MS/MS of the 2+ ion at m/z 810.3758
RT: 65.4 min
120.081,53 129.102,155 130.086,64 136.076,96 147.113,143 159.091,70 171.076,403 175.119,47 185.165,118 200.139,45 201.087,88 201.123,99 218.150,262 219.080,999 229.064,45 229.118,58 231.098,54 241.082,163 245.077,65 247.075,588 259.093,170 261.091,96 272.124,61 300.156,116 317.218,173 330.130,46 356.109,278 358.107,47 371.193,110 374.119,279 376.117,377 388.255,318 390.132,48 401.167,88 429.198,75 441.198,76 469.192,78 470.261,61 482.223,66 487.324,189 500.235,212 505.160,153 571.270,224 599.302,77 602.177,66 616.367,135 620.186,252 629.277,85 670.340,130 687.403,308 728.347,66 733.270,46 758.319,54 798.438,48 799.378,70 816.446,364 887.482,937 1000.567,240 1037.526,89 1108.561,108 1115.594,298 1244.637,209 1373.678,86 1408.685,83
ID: DMEEDIAEAEVAVAK, almost certain
Modified residues: none
Formula: C67H110N16O28S
Monoisotopic mass: 1618.7396 Da
Share of listed intensity explained: 79%
Order not fixed by the main ion series: D1-M2
Peak annotations: 219.080 is a2, 887.482 is y9, 247.075 is b2, 376.117 is b3, 816.446 is y8, 388.255 is y4, 687.403 is y7, 1115.594 is y11, 374.119 is int EED, 356.109 is int EED-H2O, 218.150 is y2, 620.186 is b5, 1000.567 is y10, 1244.637 is y12, 487.324 is y5, 317.218 is y3, 259.093 is int EE, 241.082 is int EE-H2O, 129.102 is y1-H2O, 505.160 is b4, 147.113 is y1, 616.367 is y6, 300.156 is int DIA, 371.193 is int AEVA, 201.123 is y2-NH3, 261.091 is int ME, 201.087 is int AE, 401.167 is int AEAE, 1373.678 is y13, 429.198 is int EDIA, 602.177 is b5-H2O, 245.077 is int ED, 130.086 is y1-NH3, 272.124 is int AEA, 229.118 is int DI, 231.098 is int EE-CO, 390.132 is int MEE, 798.438 is y8-H2O, 358.107 is b3-H2O, 733.270 is b6, 330.130 is int EAE, 200.139 is y2-H2O, 229.064 is b2-H2O

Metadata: Protease used: trypsin. Measured on Orbitrap Exploris 480 (HCD).